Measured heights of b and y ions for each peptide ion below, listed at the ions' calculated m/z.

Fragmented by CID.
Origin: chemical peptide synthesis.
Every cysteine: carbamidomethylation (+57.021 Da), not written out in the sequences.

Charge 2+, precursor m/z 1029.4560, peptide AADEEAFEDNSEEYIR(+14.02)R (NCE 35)
[900.905,1000] y14²⁺
[1080.543,540] y8
[540.775,330] y8²⁺
[771.863,320] y12²⁺
[836.384,170] y13²⁺
[958.419,130] y15²⁺
[978.369,120] b9
[598.289,70] y9²⁺
[621.383,70] y4
[734.299,70] b7
[1195.570,70] y9
[587.231,60] b6
[750.426,60] y5
[1883.793,60] b16
[736.344,50] y11²⁺
[662.810,40] y10²⁺
[863.342,40] b8
[516.194,30] b5
[966.500,30] y7
[993.937,30] y16²⁺
[1308.486,30] b12
[1437.529,30] b13
[1179.444,20] b11
[879.468,10] y6
[942.400,10] b16²⁺

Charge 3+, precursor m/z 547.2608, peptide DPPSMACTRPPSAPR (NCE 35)
[714.348,1000] y13²⁺
[508.718,220] b9²⁺
[556.785,150] y10²⁺
[665.821,130] y12²⁺
[213.087,70] b2
[622.305,70] y11²⁺
[521.267,60] y9²⁺
[624.346,50] y6
[310.140,40] b3
[441.251,40] y8²⁺
[312.677,20] y6²⁺
[390.727,20] y7²⁺
[397.172,20] b4
[527.294,20] y5
[528.212,20] b5
[599.249,20] b6

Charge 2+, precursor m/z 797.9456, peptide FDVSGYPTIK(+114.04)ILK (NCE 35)
[926.603,1000] y7
[669.288,190] b6
[1146.688,160] y9
[666.898,120] y11²⁺
[1233.720,120] y10
[1089.667,100] y8
[615.419,80] y4
[617.364,70] y10²⁺
[463.805,50] y7²⁺
[362.171,30] b3
[1448.778,30] b12
[263.103,20] b2
[373.281,20] y3
[449.203,20] b4
[506.225,20] b5
[545.337,20] y8²⁺
[573.848,20] y9²⁺
[724.893,20] b12²⁺
[728.503,20] y5
[829.551,20] y6
[980.472,20] b9
[1222.610,20] b10
[1335.694,20] b11

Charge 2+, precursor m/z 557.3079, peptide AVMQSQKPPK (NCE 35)
[472.255,1000] y8²⁺
[341.218,730] y3
[684.404,370] y6
[943.503,230] y8
[812.462,210] y7
[773.397,160] b7
[244.166,140] y2
[645.302,140] b6
[521.789,120] y9²⁺
[469.313,110] y4
[342.706,100] y6²⁺
[517.244,80] b5
[597.372,70] y5
[870.450,60] b8
[406.735,50] y7²⁺
[430.212,50] b4
[171.113,30] b2
[302.153,30] b3
[387.202,10] b7²⁺
[484.255,10] b9²⁺

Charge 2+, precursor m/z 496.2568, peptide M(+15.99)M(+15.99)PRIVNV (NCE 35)
[437.717,1000] b7²⁺
[697.436,600] y6
[760.384,550] b6
[232.129,240] y2
[295.078,240] b2
[380.696,110] b6²⁺
[661.316,110] b5
[874.427,100] b7
[331.198,50] y3
[444.282,40] y4
[392.131,30] b3
[422.739,30] y7²⁺
[548.232,30] b4
[600.383,10] y5
[844.471,10] y7

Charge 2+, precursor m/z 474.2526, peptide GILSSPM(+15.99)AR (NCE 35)
[389.200,1000] y7²⁺
[664.308,910] y6
[490.244,740] y4
[577.276,450] y5
[284.197,400] b3
[777.392,370] y7
[371.229,360] b4
[458.261,330] b5
[171.113,150] b2
[445.742,20] y8²⁺
[246.156,10] y2

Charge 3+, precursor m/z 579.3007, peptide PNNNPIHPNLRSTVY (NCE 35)
[705.878,1000] y12²⁺
[648.857,527] y11²⁺
[475.259,400] y8²⁺
[762.900,382] y13²⁺
[777.910,309] b14²⁺
[543.788,200] y9²⁺
[949.510,164] y8
[182.081,127] y1
[728.376,109] b13²⁺
[787.385,109] b7
[556.286,91] b10²⁺
[212.103,73] b2
[440.189,73] b4
[738.414,73] y6
[394.196,55] b7²⁺
[600.330,55] y10²⁺
[677.852,55] b12²⁺
[819.921,55] y14²⁺
[326.146,36] b3
[499.744,36] b9²⁺
[537.242,36] b5
[625.330,36] y5
[634.336,36] b11²⁺
[1086.569,36] y9
[281.150,18] y2
[469.229,18] y4

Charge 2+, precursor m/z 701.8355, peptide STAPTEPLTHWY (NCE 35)
[572.277,1000] y9²⁺
[607.796,470] y10²⁺
[816.404,280] y6
[1143.547,180] y9
[587.267,80] b6
[611.299,50] b11²⁺
[945.446,40] y7
[505.219,30] y3
[606.267,30] y4
[1046.494,30] y8
[368.160,20] y2
[684.320,20] b7
[1035.510,20] b10
[1214.584,20] y10
[797.404,10] b8
[898.452,10] b9

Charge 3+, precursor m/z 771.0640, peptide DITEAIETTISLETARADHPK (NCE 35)
[1042.037,1000] y19²⁺
[891.473,600] y16²⁺
[834.931,590] y15²⁺
[926.992,590] y17²⁺
[991.513,310] y18²⁺
[669.362,150] y12²⁺
[719.886,120] y13²⁺
[612.820,100] y11²⁺
[530.246,90] b5
[643.330,80] b6
[512.762,70] y9²⁺
[569.304,50] y10²⁺
[1024.517,50] y9
[873.420,30] b8
[1034.513,30] b19²⁺
[330.166,20] b3
[381.224,20] y3
[459.209,20] b4
[723.390,20] y6
[908.470,20] b17²⁺
[974.468,20] b9
[229.118,10] b2
[448.241,10] y8²⁺
[567.289,10] y5
[895.474,10] y8
[965.984,10] b18²⁺
[1083.040,10] b20²⁺

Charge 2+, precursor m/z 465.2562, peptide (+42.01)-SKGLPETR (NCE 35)
[502.262,1000] y4
[672.367,740] y6
[400.735,420] y7²⁺
[615.346,180] y5
[428.250,170] b4
[276.167,100] y2
[175.119,80] y1
[654.346,80] b6
[315.166,70] b3
[327.676,50] b6²⁺
[258.145,40] b2
[755.393,40] b7
[378.200,30] b7²⁺
[405.209,30] y3
[525.303,30] b5
[251.635,20] y4²⁺
[308.177,20] y5²⁺
[336.687,10] y6²⁺